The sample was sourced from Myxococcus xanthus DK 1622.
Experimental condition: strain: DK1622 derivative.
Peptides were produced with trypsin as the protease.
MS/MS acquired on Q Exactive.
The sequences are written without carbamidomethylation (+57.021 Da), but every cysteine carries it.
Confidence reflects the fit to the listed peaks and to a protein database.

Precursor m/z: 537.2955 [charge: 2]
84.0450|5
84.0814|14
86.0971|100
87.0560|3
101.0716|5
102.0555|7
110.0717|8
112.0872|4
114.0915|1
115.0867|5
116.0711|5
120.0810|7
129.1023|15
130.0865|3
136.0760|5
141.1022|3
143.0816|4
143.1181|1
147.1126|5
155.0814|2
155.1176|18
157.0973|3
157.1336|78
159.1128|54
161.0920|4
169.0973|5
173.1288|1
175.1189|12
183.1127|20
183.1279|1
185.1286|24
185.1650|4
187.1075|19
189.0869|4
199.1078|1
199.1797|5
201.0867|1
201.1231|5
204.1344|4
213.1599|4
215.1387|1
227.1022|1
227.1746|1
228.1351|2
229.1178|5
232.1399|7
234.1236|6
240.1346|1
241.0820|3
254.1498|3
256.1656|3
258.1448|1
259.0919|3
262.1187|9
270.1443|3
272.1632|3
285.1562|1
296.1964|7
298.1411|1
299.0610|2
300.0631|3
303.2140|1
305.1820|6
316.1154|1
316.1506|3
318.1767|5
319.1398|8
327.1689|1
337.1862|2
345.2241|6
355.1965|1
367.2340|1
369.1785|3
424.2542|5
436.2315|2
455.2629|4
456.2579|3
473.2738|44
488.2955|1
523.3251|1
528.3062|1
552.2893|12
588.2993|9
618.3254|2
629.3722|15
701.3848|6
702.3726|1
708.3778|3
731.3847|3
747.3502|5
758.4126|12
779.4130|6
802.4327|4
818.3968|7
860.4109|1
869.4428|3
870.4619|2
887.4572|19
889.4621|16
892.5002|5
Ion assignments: 147.1126: y1 +K; 204.1344: y2 +G; 305.1820: y3 +T; 473.2738: y5 +PA; 588.2993: y6 +D; 701.3848: y7 +I; 802.4327: y8 +T; 889.4621: y9 +S; 185.1286: b2 +AI; 272.1632: b3 +S; 870.4619: b9; 129.1023: y1-H2O; 130.0865: y1-NH3; 187.1075: y2-NH3; 455.2629: y5-H2O; 228.1351: y5-H2O++; 436.2315: y9-H2O++; 254.1498: b3-H2O; 355.1965: b4-H2O; 157.1336: a2; 141.1022: PA-CO internal; 161.0920: ST-CO internal; 169.0973: PA internal; 173.1288: IS-CO internal; 183.1127: IS-H2O internal; 189.0869: ST internal; 201.1231: IS internal; 215.1387: TI internal; 229.1178: ID internal; 270.1443: PAT internal; 327.1689: PATG internal; 84.0814: K-NH3 immonium; 86.0971: L/I immonium
Top candidate: AISTIDPATGK
Confidence in the match: high
Elemental formula: C46H80N12O17
Monoisotopic mass: 1072.5764 Da
Mass error: +0.0 ppm
Cleavages seen: 8 of 10
Protein's organism: Myxococcus xanthus
Precursor neutral mass: 1072.576 Da